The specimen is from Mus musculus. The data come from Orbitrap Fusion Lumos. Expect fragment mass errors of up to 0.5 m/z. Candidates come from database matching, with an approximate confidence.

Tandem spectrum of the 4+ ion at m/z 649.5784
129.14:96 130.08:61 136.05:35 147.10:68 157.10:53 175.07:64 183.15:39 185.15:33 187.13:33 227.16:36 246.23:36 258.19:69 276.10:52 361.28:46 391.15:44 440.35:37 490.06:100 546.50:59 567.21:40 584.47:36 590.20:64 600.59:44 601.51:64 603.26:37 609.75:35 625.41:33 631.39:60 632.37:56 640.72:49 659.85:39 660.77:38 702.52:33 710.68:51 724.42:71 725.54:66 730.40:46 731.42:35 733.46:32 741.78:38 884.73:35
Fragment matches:
| m/z | ion |
|---|---|
| 147.10 | y1+ |
| 276.10 | y2+ |
| 391.15 | y3+ |
| 730.40 | y6+ |
| 157.10 | b2++ |
| 490.06 | b9++ |
| 546.50 | b10++ |
| 603.26 | b11++ |
| 659.85 | b12++ |
| 724.42 | b13++ |
| 884.73 | b16-H3PO4++ |
| 129.14 | a1+ or y1-H2O+ |
| 440.35 | b8++ or b12+++ |
| 625.41 | precursor-H3PO4++++ |
Peptide call: RRPTPASLVILNEHNS[Phospho]PEIDEK
Est. probability: 0.99
Precursor mass error: -0.3 ppm
Share of listed intensity explained: 39%
Protein: Protein phosphatase 1 regulatory subunit 1C (Ppp1r1c, Q8BKK4)
Species: Mus musculus
Observed mass: 2594.284 Da